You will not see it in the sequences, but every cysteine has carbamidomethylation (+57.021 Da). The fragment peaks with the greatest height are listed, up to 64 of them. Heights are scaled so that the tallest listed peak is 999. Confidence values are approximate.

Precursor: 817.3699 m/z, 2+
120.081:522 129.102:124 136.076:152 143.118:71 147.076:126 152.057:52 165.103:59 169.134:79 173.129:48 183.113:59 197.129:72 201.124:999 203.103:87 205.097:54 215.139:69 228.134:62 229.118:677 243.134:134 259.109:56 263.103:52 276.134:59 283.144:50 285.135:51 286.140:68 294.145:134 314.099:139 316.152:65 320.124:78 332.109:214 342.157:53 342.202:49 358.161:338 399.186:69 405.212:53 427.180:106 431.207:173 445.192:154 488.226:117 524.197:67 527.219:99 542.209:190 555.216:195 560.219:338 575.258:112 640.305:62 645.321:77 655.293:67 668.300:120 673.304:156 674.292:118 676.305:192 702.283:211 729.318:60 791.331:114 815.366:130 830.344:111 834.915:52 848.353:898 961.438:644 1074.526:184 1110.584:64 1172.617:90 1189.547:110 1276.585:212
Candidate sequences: {"DLESDIIGDTSGHFQ": "high, 99%"}
Mods: none | Formula: C69H104N18O28 | Monoisotopic mass: 1632.7267 Da | Explained intensity: 74% | Backbone bonds with an ion: 13 of 14 | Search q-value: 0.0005 | Termini: one end was not made by the enzyme | Order not shown by the fragments: D1-L2
What each peak is: F immonium (120.081); y1 (147.076); a2 (201.124); internal LE-CO (215.139); b2 (229.118); internal LE (243.134); y2-H2O (276.134); internal HF (285.135); internal IGD (286.140); y2 (294.145); internal ESD-H2O (314.099); internal SDI (316.152); internal ESD (332.109); internal GHF (342.157); internal DII (342.202); b3 (358.161); b4-H2O (427.180); y3 (431.207); b4 (445.192); y4 (488.226); b5-H2O (542.209); b5 (560.219); y5 (575.258); b6-H2O (655.293); b6 (673.304); y6 (676.305); y7 (791.331); y8-H2O (830.344); y8 (848.353); y9 (961.438); y10 (1074.526); y11 (1189.547); y12 (1276.585)

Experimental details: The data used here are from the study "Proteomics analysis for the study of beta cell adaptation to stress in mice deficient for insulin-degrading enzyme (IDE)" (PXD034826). Source species: Mus musculus. Experimental condition: strain: NOD; material: pancreatic islets. Proteins were cut into peptides with trypsin. The mass spectrometer used for acquisition was timsTOF. Multiply charged fragments may be listed at their singly charged m/z, since the data were charge-deconvoluted.